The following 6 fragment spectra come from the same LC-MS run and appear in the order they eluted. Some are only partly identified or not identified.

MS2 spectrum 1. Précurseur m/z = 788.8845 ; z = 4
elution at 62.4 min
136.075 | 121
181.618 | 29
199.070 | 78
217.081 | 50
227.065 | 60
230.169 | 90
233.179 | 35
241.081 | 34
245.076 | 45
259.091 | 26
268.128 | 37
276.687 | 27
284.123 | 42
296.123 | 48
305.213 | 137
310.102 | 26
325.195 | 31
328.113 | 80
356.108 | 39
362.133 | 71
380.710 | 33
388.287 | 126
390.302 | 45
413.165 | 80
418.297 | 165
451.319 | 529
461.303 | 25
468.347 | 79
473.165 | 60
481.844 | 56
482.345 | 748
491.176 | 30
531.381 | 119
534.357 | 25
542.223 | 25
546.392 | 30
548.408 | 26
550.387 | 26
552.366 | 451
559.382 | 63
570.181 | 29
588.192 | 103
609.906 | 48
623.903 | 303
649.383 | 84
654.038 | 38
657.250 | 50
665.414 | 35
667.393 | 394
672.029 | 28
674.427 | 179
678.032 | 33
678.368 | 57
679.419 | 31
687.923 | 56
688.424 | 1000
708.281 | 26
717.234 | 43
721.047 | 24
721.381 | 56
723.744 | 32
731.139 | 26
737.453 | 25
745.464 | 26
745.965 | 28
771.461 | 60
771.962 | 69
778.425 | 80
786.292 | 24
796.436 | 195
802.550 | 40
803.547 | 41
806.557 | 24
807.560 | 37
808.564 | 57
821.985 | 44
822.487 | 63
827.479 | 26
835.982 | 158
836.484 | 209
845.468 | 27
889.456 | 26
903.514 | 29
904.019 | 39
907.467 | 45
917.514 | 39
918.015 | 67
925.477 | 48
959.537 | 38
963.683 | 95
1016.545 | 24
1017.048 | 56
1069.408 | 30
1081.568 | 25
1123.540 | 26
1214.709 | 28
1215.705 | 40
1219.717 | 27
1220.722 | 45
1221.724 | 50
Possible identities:
* [TMTpro]-LLK[TMTpro]PGEEPS[Phospho]EYT[Phospho]DEEDTK[TMTpro], probable, 90%
* [TMTpro]-LLK[TMTpro]PGEEPS[Phospho]EY[Phospho]TDEEDTK[TMTpro], unlikely, 10%
Positional isomers that this scan does not fully resolve.
Fragment ions (first sequence):
m/z 136.08: imm. Y
m/z 199.07: int(DT-H2O)
m/z 217.08: int(DT)
m/z 227.07: int(DE-H2O)
m/z 241.08: int(EE-H2O)
m/z 245.08: int(DE)
m/z 259.09: int(EE)
m/z 276.69: y2(2+)
m/z 284.12: int(PGE)
m/z 305.21: tag ion
m/z 325.20: y3-H2O(2+)
m/z 390.30: a1
m/z 413.17: int(PGEE)
m/z 418.30: b1
m/z 451.32: y1
m/z 482.35: b3(2+)
m/z 531.38: b2
m/z 534.36: y2-H2O
m/z 546.39: int(LK[TMTpro])
m/z 552.37: y2
m/z 559.38: b5(2+)
m/z 623.90: b6(2+)
m/z 649.38: y3-H2O
m/z 667.39: y3
m/z 679.42: b7-H2O(2+)
m/z 688.42: b7(2+)
m/z 771.46: b9-H3PO4(2+)
m/z 771.96: b9-H3PO4(2+) iso1
m/z 778.43: y4-H2O
m/z 796.44: y4
m/z 835.98: b10-H3PO4(2+)
m/z 836.48: b10-H3PO4(2+) iso1
m/z 907.47: y5-H2O
m/z 917.51: b11-H3PO4(2+)
m/z 918.02: b11-H3PO4(2+) iso1
m/z 925.48: y5
m/z 963.68: b3
m/z 1123.54: y7-H3PO4

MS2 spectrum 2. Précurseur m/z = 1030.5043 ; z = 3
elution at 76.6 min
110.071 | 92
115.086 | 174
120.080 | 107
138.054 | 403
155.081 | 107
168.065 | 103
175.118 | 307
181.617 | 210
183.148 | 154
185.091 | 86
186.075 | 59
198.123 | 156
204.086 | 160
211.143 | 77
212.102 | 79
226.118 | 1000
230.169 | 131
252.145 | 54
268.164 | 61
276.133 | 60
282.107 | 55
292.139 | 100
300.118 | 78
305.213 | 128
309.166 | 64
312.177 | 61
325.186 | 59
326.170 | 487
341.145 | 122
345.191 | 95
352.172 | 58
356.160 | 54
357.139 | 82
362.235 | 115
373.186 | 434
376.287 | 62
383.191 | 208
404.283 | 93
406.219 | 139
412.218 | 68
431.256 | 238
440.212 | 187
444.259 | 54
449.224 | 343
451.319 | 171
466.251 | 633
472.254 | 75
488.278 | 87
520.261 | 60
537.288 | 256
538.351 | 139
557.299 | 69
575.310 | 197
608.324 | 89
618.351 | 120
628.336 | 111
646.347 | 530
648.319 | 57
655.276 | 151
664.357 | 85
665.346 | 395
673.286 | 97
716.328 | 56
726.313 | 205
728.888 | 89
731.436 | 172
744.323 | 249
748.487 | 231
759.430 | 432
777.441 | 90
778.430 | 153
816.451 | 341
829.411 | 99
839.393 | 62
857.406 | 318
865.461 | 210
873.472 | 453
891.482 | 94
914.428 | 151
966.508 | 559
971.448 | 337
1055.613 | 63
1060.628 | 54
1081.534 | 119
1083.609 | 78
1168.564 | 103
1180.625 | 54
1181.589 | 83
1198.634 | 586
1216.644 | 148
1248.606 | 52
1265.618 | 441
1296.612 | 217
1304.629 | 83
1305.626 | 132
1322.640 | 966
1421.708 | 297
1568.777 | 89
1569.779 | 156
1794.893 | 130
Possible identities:
* [TMTpro]-GS[Phospho]GSALGGPLDPQFVGPSDTSLGAAPGHR, confident, 99%
Fragment ions:
m/z 110.07: imm. H
m/z 120.08: imm. F
m/z 155.08: int(GP)
m/z 175.12: y1
m/z 183.15: int(PL-CO)
m/z 185.09: int(PS)
m/z 198.12: int(PQ-CO)
m/z 211.14: int(PL)
m/z 212.10: int(GGP)
m/z 226.12: int(PQ)
m/z 268.16: int(GPL)
m/z 276.13: int(QF)
m/z 282.11: int(PSD-H2O)
m/z 292.14: int(PGH)
m/z 300.12: int(PSD)
m/z 305.21: tag ion
m/z 312.18: y2
m/z 325.19: int(LGGP)
m/z 326.17: int(PLD)
m/z 341.15: int(DPQ)
m/z 352.17: y3-NH3
m/z 357.14: int(GPSD)
m/z 362.24: b1
m/z 373.19: int(PQF)
m/z 383.19: int(GPLD)
m/z 431.26: b2-H3PO4
m/z 449.22: y4-NH3
m/z 466.25: y4
m/z 472.25: int(PQFV)
m/z 488.28: b3-H3PO4
m/z 520.26: y5-NH3
m/z 537.29: y5
m/z 575.31: b4-H3PO4
m/z 608.32: y6
m/z 646.35: b5-H3PO4
m/z 648.32: y7-NH3
m/z 655.28: b4-H2O
m/z 665.35: y7
m/z 673.29: b4
m/z 716.33: a5
m/z 726.31: b5-H2O
m/z 744.32: b5
m/z 759.43: b6-H3PO4
m/z 778.43: y8
m/z 816.45: b7-H3PO4
m/z 829.41: a6
m/z 839.39: b6-H2O
m/z 857.41: b6
m/z 865.46: y9
m/z 873.47: b8-H3PO4
m/z 914.43: b7
m/z 966.51: y10
m/z 971.45: b8
m/z 1081.53: y11
m/z 1083.61: b10-H3PO4
m/z 1168.56: y12
m/z 1181.59: b10
m/z 1198.63: b11-H3PO4
m/z 1265.62: y13
m/z 1296.61: b11
m/z 1304.63: y14-H2O
m/z 1305.63: y14-H2O iso1
m/z 1322.64: y14
m/z 1421.71: y15
m/z 1568.78: y16
m/z 1569.78: y16 iso1

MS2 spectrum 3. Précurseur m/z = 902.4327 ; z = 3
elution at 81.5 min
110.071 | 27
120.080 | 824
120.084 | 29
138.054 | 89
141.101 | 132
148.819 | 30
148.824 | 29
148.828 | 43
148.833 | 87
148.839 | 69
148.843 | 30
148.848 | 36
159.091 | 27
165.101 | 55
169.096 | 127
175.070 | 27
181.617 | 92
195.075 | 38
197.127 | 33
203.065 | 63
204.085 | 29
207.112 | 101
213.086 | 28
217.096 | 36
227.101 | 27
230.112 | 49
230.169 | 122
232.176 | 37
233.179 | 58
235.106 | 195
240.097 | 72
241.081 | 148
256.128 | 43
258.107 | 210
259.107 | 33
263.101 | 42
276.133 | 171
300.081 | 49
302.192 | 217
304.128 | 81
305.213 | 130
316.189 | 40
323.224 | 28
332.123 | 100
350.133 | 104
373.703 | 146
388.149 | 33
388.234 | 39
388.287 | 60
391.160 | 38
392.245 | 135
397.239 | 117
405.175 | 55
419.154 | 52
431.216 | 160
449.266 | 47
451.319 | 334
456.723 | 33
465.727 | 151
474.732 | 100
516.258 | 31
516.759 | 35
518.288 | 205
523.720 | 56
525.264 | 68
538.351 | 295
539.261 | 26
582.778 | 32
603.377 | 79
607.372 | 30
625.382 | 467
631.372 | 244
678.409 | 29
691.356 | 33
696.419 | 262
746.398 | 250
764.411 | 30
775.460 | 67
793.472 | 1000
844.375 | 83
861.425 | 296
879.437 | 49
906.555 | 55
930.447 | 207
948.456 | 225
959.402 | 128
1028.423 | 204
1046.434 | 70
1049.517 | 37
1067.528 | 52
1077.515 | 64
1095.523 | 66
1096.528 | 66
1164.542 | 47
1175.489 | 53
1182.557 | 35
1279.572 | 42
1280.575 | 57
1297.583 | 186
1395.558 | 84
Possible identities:
* [TMTpro]-SGS[Phospho]LDDSFSDFQELPASSK[TMTpro], confident, 99%
Fragment ions:
m/z 120.08: imm. F
m/z 141.10: int(PA-CO)
m/z 169.10: int(PA)
m/z 175.07: int(SS)
m/z 203.07: int(DS)
m/z 207.11: int(SF-CO)
m/z 217.10: int(SF-H2O)
m/z 230.11: int(QE-CO)
m/z 235.11: int(SF)
m/z 240.10: int(QE-H2O)
m/z 256.13: int(PAS)
m/z 258.11: int(QE)
m/z 263.10: int(DF)
m/z 276.13: int(FQ)
m/z 305.21: tag ion
m/z 332.12: int(DSF-H2O)
m/z 350.13: int(DSF)
m/z 388.23: y5-H2O(2+)
m/z 391.16: int(DFQ)
m/z 392.25: b1
m/z 397.24: y5(2+)
m/z 405.18: int(FQE)
m/z 449.27: b2
m/z 451.32: y1
m/z 518.29: b3-H3PO4
m/z 538.35: y2
m/z 607.37: y3-H2O
m/z 625.38: y3
m/z 631.37: b4-H3PO4
m/z 678.41: y4-H2O
m/z 696.42: y4
m/z 746.40: b5-H3PO4
m/z 775.46: y5-H2O
m/z 793.47: y5
m/z 844.38: b5
m/z 861.43: b6-H3PO4
m/z 906.56: y6
m/z 948.46: b7-H3PO4
m/z 959.40: b6
m/z 1028.42: b7-H2O
m/z 1046.43: b7
m/z 1095.52: b8-H3PO4
m/z 1096.53: b8-H3PO4 iso1
m/z 1175.49: b8-H2O
m/z 1182.56: b9-H3PO4
m/z 1297.58: b10-H3PO4
m/z 1395.56: b10

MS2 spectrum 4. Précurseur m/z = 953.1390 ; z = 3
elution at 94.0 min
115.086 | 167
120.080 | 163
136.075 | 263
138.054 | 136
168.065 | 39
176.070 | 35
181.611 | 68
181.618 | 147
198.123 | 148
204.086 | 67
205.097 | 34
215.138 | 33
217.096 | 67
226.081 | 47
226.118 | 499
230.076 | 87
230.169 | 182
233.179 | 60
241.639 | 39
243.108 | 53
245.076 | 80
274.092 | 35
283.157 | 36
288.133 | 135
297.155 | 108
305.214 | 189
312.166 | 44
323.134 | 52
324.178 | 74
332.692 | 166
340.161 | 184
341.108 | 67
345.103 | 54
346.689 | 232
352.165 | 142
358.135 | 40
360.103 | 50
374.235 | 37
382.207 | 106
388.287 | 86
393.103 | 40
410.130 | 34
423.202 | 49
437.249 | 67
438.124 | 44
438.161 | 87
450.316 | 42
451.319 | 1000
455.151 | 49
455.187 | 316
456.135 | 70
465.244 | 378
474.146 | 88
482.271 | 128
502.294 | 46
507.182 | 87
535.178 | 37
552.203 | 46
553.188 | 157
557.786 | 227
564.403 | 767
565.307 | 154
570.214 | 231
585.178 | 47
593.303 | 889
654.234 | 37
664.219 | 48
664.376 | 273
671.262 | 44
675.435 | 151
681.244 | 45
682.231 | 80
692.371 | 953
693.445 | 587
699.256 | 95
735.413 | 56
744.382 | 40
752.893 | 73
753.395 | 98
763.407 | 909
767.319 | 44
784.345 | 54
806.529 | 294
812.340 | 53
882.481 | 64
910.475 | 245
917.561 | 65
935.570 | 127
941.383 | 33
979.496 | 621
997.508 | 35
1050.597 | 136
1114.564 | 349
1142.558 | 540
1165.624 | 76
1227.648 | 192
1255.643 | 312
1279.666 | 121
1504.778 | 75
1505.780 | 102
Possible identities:
* [TMTpro]-C[Carbamidomethyl]QVAFS[Phospho]YLPQNDDELELK[TMTpro], confident, 99%
Fragment ions:
m/z 120.08: imm. F
m/z 136.08: imm. Y
m/z 198.12: int(PQ-CO)
m/z 226.12: int(PQ)
m/z 230.08: int(ND)
m/z 243.11: int(QN)
m/z 245.08: int(DE)
m/z 305.21: tag ion
m/z 340.16: int(PQN)
m/z 345.10: int(NDD)
m/z 358.14: int(QND)
m/z 360.10: int(DDE)
m/z 437.25: a1
m/z 451.32: y1
m/z 455.19: int(PQND)
m/z 465.24: b1
m/z 474.15: int(NDDE)
m/z 564.40: y2
m/z 565.31: a2
m/z 570.21: int(PQNDD)
m/z 593.30: b2
m/z 664.38: a3
m/z 675.44: y3-H2O
m/z 692.37: b3
m/z 693.45: y3
m/z 699.26: int(PQNDDE)
m/z 735.41: a4
m/z 744.38: y10-NH3(2+)
m/z 752.89: y10(2+)
m/z 753.40: y10(2+) iso1
m/z 763.41: b4
m/z 806.53: y4
m/z 882.48: a5
m/z 910.48: b5
m/z 917.56: y5-H2O
m/z 935.57: y5
m/z 979.50: b6-H3PO4
m/z 1050.60: y6
m/z 1142.56: b7-H3PO4
m/z 1165.62: y7
m/z 1255.64: b8-H3PO4
m/z 1279.67: y8
m/z 1504.78: y10
m/z 1505.78: y10 iso1

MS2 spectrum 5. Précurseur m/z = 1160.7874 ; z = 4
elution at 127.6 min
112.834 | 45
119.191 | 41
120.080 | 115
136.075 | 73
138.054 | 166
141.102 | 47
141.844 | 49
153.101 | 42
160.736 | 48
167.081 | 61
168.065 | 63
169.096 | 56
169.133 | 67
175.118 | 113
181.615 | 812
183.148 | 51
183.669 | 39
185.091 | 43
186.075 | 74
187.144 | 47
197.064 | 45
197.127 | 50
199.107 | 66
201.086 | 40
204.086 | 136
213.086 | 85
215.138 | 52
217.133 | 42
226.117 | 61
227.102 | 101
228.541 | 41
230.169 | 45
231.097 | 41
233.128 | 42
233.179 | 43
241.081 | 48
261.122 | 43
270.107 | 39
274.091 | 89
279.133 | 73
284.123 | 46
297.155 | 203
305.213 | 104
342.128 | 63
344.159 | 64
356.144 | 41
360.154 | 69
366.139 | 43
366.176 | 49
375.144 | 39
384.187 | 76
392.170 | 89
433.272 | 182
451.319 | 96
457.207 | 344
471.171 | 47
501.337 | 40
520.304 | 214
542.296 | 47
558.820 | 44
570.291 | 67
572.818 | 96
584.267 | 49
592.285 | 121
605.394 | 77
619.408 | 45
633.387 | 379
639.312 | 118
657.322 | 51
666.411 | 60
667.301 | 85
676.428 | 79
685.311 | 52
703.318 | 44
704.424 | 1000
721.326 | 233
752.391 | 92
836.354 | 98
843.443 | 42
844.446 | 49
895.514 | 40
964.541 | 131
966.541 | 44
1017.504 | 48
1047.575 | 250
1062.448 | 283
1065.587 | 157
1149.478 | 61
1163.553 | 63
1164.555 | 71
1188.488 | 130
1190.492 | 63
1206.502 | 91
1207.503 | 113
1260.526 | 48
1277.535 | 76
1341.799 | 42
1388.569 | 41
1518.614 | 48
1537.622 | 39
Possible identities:
* [TMTpro]-QSLAPYT[Phospho]PPFDLSYLTEPAQSAETIEEAGSPEDESLGC[Carbamidomethyl]R, possible, 55%
* [TMTpro]-QSLAPYTPPFDLSY[Phospho]LTEPAQSAETIEEAGSPEDESLGC[Carbamidomethyl]R, unlikely, 15%
* [TMTpro]-QSLAPYTPPFDLS[Phospho]YLTEPAQSAETIEEAGSPEDESLGC[Carbamidomethyl]R, unlikely, 5%
* [TMTpro]-QSLAPYTPPFDLSYLTEPAQS[Phospho]AETIEEAGSPEDESLGC[Carbamidomethyl]R, unlikely, 5%
* something unlisted, unlikely, 20%
Positional isomers that this scan does not fully resolve.
Fragment ions (first sequence):
m/z 120.08: imm. F
m/z 136.08: imm. Y
m/z 141.10: int(AP-CO)
m/z 167.08: int(SP-H2O)
m/z 169.10: int(AP)
m/z 175.12: y1
m/z 185.09: int(SP)
m/z 187.14: int(LT-CO)
m/z 197.13: int(LT-H2O)
m/z 199.11: int(EP-CO)
m/z 201.09: int(AE)
m/z 213.09: int(TE-H2O)
m/z 215.14: int(LT)
m/z 227.10: int(EP)
m/z 231.10: int(TE)
m/z 233.13: int(PY-CO)
m/z 261.12: int(PY)
m/z 297.16: int(PAQ)
m/z 305.21: tag ion
m/z 342.13: int(PED)
m/z 360.15: int(PFD)
m/z 375.14: y3-NH3
m/z 384.19: int(PAQS)
m/z 392.17: y3
m/z 433.27: b1
m/z 457.21: int(PPFD)
m/z 471.17: int(PEDE)
m/z 520.30: b2
m/z 570.29: int(PPFDL)
m/z 584.27: int(PAQSAE)
m/z 592.29: y5
m/z 605.39: a3
m/z 633.39: b3
m/z 657.32: int(PPFDLS)
m/z 676.43: a4
m/z 703.32: y6-H2O
m/z 704.42: b4
m/z 721.33: y6
m/z 836.35: y7
m/z 964.54: b6
m/z 1047.58: b7-H3PO4
m/z 1062.45: y9
m/z 1149.48: y10
m/z 1188.49: y11-H2O
m/z 1206.50: y11
m/z 1207.50: y11 iso1
m/z 1277.54: y12
m/z 1388.57: y13-H2O

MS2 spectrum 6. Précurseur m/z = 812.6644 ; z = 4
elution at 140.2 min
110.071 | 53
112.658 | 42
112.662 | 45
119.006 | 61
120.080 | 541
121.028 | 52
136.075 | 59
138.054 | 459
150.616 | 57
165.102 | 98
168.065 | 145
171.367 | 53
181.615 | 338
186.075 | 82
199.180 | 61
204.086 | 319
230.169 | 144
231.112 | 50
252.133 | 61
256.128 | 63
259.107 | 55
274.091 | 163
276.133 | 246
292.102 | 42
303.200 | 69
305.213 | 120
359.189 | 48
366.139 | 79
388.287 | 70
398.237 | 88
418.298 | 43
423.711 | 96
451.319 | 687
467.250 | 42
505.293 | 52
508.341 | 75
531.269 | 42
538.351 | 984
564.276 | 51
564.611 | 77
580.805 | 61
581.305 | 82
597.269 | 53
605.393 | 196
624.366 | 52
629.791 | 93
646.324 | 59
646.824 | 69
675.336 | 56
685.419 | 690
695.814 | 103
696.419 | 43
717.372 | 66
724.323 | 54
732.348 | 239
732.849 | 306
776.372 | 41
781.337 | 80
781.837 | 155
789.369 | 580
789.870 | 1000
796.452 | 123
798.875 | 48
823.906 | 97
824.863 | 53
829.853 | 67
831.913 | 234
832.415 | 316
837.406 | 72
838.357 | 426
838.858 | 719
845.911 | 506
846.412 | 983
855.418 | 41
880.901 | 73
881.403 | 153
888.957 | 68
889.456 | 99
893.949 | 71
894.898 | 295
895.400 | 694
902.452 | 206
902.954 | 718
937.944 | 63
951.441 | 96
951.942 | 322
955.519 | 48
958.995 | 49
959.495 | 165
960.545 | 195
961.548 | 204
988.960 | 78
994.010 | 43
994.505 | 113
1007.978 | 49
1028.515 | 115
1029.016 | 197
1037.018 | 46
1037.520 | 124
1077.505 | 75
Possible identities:
* [TMTpro]-T[Phospho]WSRDEVMGDNLLLSSVFQFSK[TMTpro], likely, 70%
* [TMTpro]-TWS[Phospho]RDEVMGDNLLLSSVFQFSK[TMTpro], unlikely, 30%
Positional isomers that this scan does not fully resolve.
Fragment ions (first sequence):
m/z 120.08: imm. F
m/z 305.21: tag ion
m/z 398.24: y4-H2O(2+)
m/z 451.32: y1
m/z 531.27: b6-H3PO4(2+)
m/z 538.35: y2
m/z 580.81: b7-H3PO4(2+)
m/z 581.31: b7-H3PO4(2+) iso1
m/z 629.79: b7(2+)
m/z 646.32: b8-H3PO4(2+)
m/z 646.82: b8-H3PO4(2+) iso1
m/z 685.42: y3
m/z 732.35: b10-H3PO4(2+)
m/z 732.85: b10-H3PO4(2+) iso1
m/z 781.34: b10(2+)
m/z 789.37: b11-H3PO4(2+)
m/z 789.87: b11-H3PO4(2+) iso1
m/z 796.45: y4-NH3
m/z 838.36: b11(2+)
m/z 838.86: b11(2+) iso1
m/z 845.91: b12-H3PO4(2+)
m/z 846.41: b12-H3PO4(2+) iso1
m/z 894.90: b12(2+)
m/z 902.45: b13-H3PO4(2+)
m/z 951.44: b13(2+)
m/z 959.00: b14-H3PO4(2+)
m/z 960.55: y5
m/z 961.55: y5 iso1
m/z 1007.98: b14(2+)

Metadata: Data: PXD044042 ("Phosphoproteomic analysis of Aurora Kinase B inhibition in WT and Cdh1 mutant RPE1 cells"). This one is from Homo sapiens. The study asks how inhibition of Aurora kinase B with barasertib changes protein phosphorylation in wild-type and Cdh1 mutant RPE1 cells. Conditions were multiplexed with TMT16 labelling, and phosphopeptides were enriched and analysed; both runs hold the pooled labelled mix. Sample details: strain: RPE1; material: cells; tmt mix: wild type and Cdh1 mutant, barasertib and untreated. Digested with trypsin. For these measurements the instrument was Orbitrap Eclipse and fragmentation was done by HCD.